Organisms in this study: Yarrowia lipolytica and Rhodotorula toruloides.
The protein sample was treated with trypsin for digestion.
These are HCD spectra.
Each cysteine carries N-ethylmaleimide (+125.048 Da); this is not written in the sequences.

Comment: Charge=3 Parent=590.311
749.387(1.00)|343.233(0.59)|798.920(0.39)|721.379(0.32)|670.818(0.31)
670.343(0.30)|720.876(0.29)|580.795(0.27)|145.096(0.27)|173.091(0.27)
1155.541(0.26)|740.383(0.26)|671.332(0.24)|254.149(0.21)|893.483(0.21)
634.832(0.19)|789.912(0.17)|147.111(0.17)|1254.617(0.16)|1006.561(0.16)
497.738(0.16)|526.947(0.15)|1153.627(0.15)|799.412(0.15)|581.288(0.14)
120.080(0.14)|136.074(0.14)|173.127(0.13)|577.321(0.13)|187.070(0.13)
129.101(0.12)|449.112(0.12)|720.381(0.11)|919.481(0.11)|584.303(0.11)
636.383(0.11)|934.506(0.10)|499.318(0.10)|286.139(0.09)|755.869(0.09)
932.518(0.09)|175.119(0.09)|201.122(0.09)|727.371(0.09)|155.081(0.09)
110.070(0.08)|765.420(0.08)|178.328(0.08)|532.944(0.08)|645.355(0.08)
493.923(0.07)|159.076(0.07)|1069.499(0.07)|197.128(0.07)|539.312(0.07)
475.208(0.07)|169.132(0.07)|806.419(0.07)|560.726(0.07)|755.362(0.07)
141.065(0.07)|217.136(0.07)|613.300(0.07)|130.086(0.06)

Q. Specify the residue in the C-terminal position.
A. Residue: lysine (K).

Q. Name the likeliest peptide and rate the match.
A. ATVGTADFLQEHGVPVK - 99%

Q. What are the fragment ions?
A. 110.070 is immonium H, 120.080 is immonium F, 129.101 is y(1)-H2O, 130.086 is y(1)-NH3, 141.065 is internal-GT-H2O, 145.096 is a(2), 147.111 is y(1), 155.081 is b(2)-H2O, 159.076 is internal-GT, 169.132 is internal-VP-CO, 173.091 is b(2), 173.127 is internal-TV-CO, 187.070 is internal-AD, 197.128 is internal-VP, 201.122 is internal-TV, 254.149 is b(3)-H2O, 343.233 is y(3), 499.318 is y(5), 532.944 is y(15) 3+, 577.321 is y(10) 2+, 584.303 is prec-H2O 3+, 634.832 is y(11) 2+, 636.383 is y(6), 670.343 is y(12) 2+, 720.876 is y(13) 2+, 721.379 is y(13) 2+ M+1, 740.383 is y(14)-H2O 2+, 749.387 is y(14) 2+, 765.420 is y(7), 789.912 is y(15)-H2O 2+, 798.920 is y(15) 2+, 893.483 is y(8), 1006.561 is y(9), 1153.627 is y(10)